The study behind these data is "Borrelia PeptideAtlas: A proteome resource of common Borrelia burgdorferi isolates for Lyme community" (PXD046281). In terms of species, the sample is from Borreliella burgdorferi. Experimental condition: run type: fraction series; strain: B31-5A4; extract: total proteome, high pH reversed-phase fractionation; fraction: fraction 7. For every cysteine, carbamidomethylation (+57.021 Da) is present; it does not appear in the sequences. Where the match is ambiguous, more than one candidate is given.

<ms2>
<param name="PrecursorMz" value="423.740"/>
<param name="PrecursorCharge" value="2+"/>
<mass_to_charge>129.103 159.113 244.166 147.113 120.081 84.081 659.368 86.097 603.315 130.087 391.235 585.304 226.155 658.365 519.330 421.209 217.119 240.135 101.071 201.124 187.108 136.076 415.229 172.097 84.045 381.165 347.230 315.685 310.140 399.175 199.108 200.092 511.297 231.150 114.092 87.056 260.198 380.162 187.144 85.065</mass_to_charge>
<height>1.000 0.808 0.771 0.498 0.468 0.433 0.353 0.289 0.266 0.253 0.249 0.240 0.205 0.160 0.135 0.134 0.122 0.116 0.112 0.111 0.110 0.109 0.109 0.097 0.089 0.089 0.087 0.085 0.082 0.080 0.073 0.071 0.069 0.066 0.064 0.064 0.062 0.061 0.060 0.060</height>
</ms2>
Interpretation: no peptide assigned